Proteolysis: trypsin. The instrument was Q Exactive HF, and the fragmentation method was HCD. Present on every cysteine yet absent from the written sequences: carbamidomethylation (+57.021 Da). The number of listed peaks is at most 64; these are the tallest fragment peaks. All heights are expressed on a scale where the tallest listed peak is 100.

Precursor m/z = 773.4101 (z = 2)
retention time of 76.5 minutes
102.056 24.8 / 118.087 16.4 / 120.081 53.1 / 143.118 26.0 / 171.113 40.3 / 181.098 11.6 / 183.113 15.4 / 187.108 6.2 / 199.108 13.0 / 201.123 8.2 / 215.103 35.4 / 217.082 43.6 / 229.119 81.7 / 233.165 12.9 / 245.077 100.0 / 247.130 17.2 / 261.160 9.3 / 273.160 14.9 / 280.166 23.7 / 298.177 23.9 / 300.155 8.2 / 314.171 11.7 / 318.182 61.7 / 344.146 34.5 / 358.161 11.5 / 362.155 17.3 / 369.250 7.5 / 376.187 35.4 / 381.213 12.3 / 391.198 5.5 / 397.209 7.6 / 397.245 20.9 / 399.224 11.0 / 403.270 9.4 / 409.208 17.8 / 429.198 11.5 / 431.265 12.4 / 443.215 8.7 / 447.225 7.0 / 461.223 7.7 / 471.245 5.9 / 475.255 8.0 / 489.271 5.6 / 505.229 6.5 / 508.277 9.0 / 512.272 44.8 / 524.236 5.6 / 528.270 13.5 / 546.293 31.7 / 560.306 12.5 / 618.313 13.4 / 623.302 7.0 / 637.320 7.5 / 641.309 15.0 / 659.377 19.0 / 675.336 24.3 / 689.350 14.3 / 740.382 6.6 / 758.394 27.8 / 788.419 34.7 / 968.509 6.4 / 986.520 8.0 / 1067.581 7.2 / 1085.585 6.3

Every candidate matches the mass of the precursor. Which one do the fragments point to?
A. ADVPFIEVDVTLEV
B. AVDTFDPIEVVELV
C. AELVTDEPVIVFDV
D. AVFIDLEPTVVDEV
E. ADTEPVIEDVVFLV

(D)
The counts of b and y ions that match are 2 for A, 2 for B, 3 for C, 13 for D and 1 for E.

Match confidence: 0.99
Fragment assignments: 102.06 E immonium, 118.09 y1, 120.08 F immonium, 143.12 a2, 171.11 b2, 181.10 internal-PT-H2O, 183.11 internal-TV-H2O, 187.11 internal-VD-CO, 199.11 internal-PT, 201.12 internal-TV, 215.10 internal-VD, 217.08 internal-DE-CO, 229.12 y2-H2O, 233.17 internal-FI-CO, 245.08 internal-DE, 247.13 y2, 261.16 internal-FI, 280.17 internal-PTV-H2O, 298.18 internal-PTV, 314.17 internal-VVD, 318.18 b3, 344.15 y3-H2O, 358.16 internal-DLE, 362.16 y3, 376.19 internal-FID, 397.25 internal-PTVV, 403.27 a4, 431.27 b4, 443.22 y4-H2O, 461.22 y4, 471.25 internal-IDLE, 475.26 internal-VFID, 489.27 internal-FIDL, 512.27 internal-PTVVD, 546.29 b5, 659.38 b6, 740.38 y7-H2O, 758.39 y7, 788.42 b7, 968.51 b9-H2O, 986.52 b9, 1067.58 b10-H2O, 1085.59 b10